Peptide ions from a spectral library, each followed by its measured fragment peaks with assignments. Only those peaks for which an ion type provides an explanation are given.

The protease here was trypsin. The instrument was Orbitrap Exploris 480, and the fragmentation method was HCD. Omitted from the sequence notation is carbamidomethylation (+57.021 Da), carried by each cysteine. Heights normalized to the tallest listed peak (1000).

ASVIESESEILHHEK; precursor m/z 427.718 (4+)
(129.102,262) "y1-H2O"
(130.086,155) "y1-NH3"
(131.082,185) "a2"
(147.113,230) "y1"
(159.076,197) "b2"
(159.113,409) "int. SV-CO"
(187.107,141) "int. SV"
(189.087,601) "int. ES-CO"
(199.071,392) "int. ES-H2O"
(215.139,174) "int. IE-CO"
(217.081,737) "int. ES"
(240.134,1000) "b3-H2O"
(243.133,190) "int. IE"
(247.130,138) "int. HH-CO"
(258.144,591) "b3"
(267.108,156) "int. HE"
(275.124,174) "int. HH"
(330.166,213) "int. IES"
(343.233,184) "a4"
(371.228,152) "b4"
(388.724,222) "y6 2+"
(413.214,557) "y3"
(496.760,541) "y8 2+"
(550.273,520) "y4"
(552.277,295) "y9-H2O 2+"
(660.315,160) "y11-H2O 2+"
(663.358,602) "y5"
(776.443,368) "y6"
(992.513,153) "y8"
ID confidence: almost certain